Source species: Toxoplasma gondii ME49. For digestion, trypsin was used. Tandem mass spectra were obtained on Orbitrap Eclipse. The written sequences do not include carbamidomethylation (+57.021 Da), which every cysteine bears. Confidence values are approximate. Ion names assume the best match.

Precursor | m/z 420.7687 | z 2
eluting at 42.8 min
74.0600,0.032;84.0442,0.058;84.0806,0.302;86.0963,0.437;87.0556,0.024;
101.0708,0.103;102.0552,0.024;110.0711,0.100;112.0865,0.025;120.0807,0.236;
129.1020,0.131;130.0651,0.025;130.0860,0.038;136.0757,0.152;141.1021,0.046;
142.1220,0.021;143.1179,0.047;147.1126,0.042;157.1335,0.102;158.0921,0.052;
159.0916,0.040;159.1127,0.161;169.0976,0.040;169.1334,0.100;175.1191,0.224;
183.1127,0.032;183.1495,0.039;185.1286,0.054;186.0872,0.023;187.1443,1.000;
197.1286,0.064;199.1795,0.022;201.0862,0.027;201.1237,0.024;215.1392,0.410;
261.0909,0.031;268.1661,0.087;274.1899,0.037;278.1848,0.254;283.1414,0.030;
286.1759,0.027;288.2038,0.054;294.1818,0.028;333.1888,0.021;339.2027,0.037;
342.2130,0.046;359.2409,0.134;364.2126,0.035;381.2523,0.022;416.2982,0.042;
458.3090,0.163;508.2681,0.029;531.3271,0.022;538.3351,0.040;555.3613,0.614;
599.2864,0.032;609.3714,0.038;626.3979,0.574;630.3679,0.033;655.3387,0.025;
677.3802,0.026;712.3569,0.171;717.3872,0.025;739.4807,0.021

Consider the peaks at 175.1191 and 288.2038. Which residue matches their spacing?
The gap amounts to 113.0847; the matching residue is leucine or isoleucine (L/I) at residue mass 113.0841.

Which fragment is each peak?
74.0600 a1, 86.0963 immonium L/I, 112.0865 immonium R-NH3, 141.1021 int(AP-CO), 157.1335 int(LA-CO), 158.0921 y1-NH3, 169.0976 int(AP), 175.1191 y1, 185.1286 int(LA), 187.1443 a2, 197.1286 b2-H2O, 215.1392 b2, 268.1661 b3-H2O, 278.1848 y5++, 286.1759 b3, 288.2038 y2, 339.2027 int(APVA), 342.2130 y3-NH3, 359.2409 y3, 381.2523 int(LAPV), 458.3090 y4, 538.3351 y5-NH3, 555.3613 y5, 609.3714 y6-NH3, 626.3979 y6, 739.4807 y7

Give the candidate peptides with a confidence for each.
#1 TLAPVALR 0.99

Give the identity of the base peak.
The signal at m/z 187.1443 is annotated a2: the first 2 residues (TL), charge 1+, minus CO.